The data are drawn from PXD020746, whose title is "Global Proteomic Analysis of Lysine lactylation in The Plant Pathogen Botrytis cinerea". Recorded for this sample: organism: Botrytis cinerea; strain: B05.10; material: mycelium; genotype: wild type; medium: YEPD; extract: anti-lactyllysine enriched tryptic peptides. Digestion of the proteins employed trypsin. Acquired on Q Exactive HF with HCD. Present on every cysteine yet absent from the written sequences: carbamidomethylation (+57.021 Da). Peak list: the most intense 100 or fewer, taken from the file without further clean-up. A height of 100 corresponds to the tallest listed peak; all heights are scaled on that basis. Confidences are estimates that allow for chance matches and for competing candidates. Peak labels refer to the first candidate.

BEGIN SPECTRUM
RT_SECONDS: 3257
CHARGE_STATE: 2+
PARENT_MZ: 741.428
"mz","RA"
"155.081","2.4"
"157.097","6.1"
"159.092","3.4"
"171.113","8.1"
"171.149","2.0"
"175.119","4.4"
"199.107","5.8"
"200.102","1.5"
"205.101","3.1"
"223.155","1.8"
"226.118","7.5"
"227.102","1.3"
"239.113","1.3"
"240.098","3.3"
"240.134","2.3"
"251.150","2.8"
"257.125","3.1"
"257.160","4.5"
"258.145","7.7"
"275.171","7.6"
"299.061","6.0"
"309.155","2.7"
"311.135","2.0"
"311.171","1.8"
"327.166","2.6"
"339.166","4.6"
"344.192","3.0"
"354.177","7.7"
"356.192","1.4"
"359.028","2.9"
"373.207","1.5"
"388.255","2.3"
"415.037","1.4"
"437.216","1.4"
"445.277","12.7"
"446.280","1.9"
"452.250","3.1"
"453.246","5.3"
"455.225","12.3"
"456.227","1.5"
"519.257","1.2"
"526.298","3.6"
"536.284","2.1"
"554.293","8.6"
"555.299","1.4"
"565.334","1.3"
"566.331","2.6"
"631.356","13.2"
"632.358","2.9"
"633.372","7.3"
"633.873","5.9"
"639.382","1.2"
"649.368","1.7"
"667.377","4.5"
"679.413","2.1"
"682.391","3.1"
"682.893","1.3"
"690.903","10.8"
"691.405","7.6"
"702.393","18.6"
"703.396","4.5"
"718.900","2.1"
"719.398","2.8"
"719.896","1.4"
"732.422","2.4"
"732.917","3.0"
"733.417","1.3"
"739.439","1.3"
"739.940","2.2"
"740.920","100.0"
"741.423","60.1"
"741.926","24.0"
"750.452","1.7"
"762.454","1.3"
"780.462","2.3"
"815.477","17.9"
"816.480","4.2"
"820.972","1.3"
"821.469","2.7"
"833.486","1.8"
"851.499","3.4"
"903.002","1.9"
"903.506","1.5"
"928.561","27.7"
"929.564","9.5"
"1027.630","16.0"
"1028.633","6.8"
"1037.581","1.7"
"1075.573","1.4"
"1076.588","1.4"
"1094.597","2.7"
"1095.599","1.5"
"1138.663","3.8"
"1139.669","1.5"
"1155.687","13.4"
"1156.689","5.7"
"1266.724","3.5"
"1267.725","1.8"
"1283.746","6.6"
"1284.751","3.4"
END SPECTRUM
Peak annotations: 275.17 [y2 +QK]; 388.26 [y3 +I]; 445.28 [y4 +G]; 631.36 [y5 +W]; 702.39 [y6 +A]; 815.48 [y7 +L]; 928.56 [y8 +L]; 1027.63 [y9 +V]; 1155.69 [y10 +Q]; 1283.75 [y11 +Q]; 690.90 [y12^2+ +P]; 199.11 [b2 +TP]; 327.17 [b3 +Q]; 455.23 [b4 +Q]; 554.29 [b5 +V]; 667.38 [b6 +L]; 780.46 [b7 +L]; 851.50 [b8 +A]; 1037.58 [b9 +W]; 1094.60 [b10 +G]; 257.16 [y2-H2O]; 258.15 [y2-NH3]; 1138.66 [y10-NH3]; 1266.72 [y11-NH3]; 682.39 [y12-NH3^2+]; 309.16 [b3-H2O]; 437.22 [b4-H2O]; 536.28 [b5-H2O]; 649.37 [b6-H2O]; 762.45 [b7-H2O]; 833.49 [b8-H2O]; 1076.59 [b10-H2O]; 171.11 [a2]; 526.30 [a5]; 639.38 [a6]; 732.42 [prec-H2O^2+]; 732.92 [prec-NH3^2+]; 741.42 [prec^2+]; 226.12 [PQ internal]; 257.13 [QQ internal]; 354.18 [PQQ internal]; 356.19 [QQV internal]; 453.25 [PQQV internal]; 566.33 [PQQVL internal]; 679.41 [PQQVLL internal]; 159.09 [imm W]; 446.28 [y4 iso1]; 456.23 [b4 iso1]; 555.30 [b5 iso1]; 632.36 [y5 iso1]; 682.89 [y12-NH3^2+ iso1]; 691.41 [y12^2+ iso1]; 703.40 [y6 iso1]; 733.42 [prec-NH3^2+ iso1]; 741.93 [prec^2+ iso1]; 816.48 [y7 iso1]; 929.56 [y8 iso1]; 1028.63 [y9 iso1]; 1095.60 [b10 iso1]; 1139.67 [y10-NH3 iso1]; 1156.69 [y10 iso1]; 1267.73 [y11-NH3 iso1]; 1284.75 [y11 iso1]
Leading candidate: TPQQVLLAWGIQK
Reliability: 0.99
Modifications: none
Formula: C69H112N18O18
Calculated mass: 1480.8402 Da
Intensity explained: 68%
Cleavages seen: 11 of 12
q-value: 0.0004
Observed mass: 1480.841 Da
Residues the ladder does not order: Q12-K13